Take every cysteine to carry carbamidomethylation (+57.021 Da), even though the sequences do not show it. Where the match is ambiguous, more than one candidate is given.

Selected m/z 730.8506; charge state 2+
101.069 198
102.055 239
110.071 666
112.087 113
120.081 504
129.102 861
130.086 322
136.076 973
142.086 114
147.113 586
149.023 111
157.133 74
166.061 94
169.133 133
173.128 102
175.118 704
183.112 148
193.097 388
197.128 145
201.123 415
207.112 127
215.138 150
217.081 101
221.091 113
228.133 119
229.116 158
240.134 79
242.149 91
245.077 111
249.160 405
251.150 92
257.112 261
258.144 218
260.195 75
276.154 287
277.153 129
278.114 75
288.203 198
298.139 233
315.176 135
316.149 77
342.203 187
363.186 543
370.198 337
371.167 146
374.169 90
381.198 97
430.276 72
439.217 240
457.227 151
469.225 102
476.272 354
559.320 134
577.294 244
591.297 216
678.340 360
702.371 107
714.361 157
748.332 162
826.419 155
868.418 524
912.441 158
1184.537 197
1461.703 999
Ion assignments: {"175.118": "y1 +R", "430.276": "y4 +VVG", "559.320": "y5 +E", "868.418": "y8 +HGD", "1184.537": "y11 +ANM", "277.153": "b2 +YI", "249.160": "a2", "102.055": "E immonium", "110.071": "H immonium", "112.087": "R-17 immonium", "136.076": "Y immonium"}
ID: YIANMHGDEVVGR (prob. 90%)
Modifications: none
Formula: C62H97N19O20S
Precursor mass error: -0.8 ppm
Explained intensity: 26%
Backbone bonds with an ion: 5 of 12
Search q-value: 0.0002
Source protein: Carboxypeptidase N catalytic chain (A0A3Q0KU19)
Species: Schistosoma mansoni
Neutral mass: 1459.687 Da
Order not fixed by the main ion series: Y1-I2, A3-M5, H6-D8, V10-G12

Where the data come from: The sample comes from Schistosoma mansoni. Recorded for this sample: material: male posterior third (back end); time: adult, 45 days after mouse infection; sex: male. The proteins had been digested by trypsin.